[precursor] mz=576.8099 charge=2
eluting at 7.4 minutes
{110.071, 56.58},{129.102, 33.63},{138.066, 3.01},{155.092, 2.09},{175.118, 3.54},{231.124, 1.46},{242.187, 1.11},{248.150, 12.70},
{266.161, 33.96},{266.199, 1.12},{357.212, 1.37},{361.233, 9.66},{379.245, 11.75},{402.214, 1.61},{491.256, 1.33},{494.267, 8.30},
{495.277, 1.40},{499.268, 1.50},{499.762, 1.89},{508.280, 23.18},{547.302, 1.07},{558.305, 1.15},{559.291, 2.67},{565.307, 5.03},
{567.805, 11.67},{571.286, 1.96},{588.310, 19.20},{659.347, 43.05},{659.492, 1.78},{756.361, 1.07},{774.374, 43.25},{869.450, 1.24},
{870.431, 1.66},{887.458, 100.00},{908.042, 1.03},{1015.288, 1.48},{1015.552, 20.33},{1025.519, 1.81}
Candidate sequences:
1. HKIDAPSGTAR - almost certain, 99%
Mods: none
Elemental formula: C48H81N17O16
Monoisotopic mass: 1151.6047 Da
Mass error: +0.5 ppm
Matched intensity: 88%
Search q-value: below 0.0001
Taxon: Akkermansia muciniphila
Measured neutral mass: 1151.605 Da
Fragment matches: [(110.071, "immonium H"), (175.118, "y1"), (242.187, "KI internal"), (248.150, "b2-H2O"), (266.161, "b2"), (357.212, "KID internal"), (361.233, "b3-H2O"), (379.245, "b3"), (491.256, "y5"), (494.267, "b4"), (499.762, "y10-NH3(2+)"), (508.280, "y10(2+)"), (547.302, "b5-H2O"), (565.307, "b5"), (567.805, "parent-H2O(2+)"), (571.286, "y6-NH3"), (588.310, "y6"), (659.347, "y7"), (756.361, "y8-H2O"), (774.374, "y8"), (869.450, "y9-H2O"), (870.431, "y9-NH3"), (887.458, "y9"), (1015.552, "y10")]

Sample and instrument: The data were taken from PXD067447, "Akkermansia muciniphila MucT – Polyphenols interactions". The biological source of the sample is Akkermansia muciniphila ATCC BAA-835. Conditions of this sample: strain: MucT (ATCC BAA-835); material: cells; medium: basal medium; treatment: vehicle control; time: 21 h. The protease here was trypsin. Acquired on Orbitrap Exploris 480 with HCD.